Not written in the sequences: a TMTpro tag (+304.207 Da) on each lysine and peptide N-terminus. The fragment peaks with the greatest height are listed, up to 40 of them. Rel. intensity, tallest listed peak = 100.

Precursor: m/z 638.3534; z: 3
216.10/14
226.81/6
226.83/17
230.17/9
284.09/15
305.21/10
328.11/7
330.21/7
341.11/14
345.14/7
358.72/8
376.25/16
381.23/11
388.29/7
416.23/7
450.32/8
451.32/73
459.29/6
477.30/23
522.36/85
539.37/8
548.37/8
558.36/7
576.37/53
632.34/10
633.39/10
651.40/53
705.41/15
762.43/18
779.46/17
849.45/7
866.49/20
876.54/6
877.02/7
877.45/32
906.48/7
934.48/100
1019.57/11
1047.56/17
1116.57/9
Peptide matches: {"ATVT(fo)GDGLSQEAK": 0.90}
Modifications: formylation on T4; Elemental formula: C69[13C]14H139N17[15N]4O29; Calculated mass: 1912.0399 Da; Precursor error: -0.8 ppm; Matched intensity: 81%; Bond coverage: 12 of 12; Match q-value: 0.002; Residues the ladder does not order: none
Fragment matches: {"216.10": "internal SQ", "305.21": "cleaved tag", "345.14": "internal SQE", "376.25": "b1", "381.23": "y4-H2O 2+", "451.32": "y1", "459.29": "b2-H2O", "477.30": "b2", "522.36": "y2", "548.37": "a3", "558.36": "b3-H2O", "576.37": "b3", "633.39": "y3-H2O", "651.40": "y3", "705.41": "b4", "762.43": "b5", "779.46": "y4", "866.49": "y5", "877.45": "b6", "906.48": "a7", "934.48": "b7", "1019.57": "y7-NH3", "1047.56": "b8", "1116.57": "b9-H2O"}

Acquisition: Proteins were digested with trypsin. These spectra were measured on Orbitrap Fusion Lumos.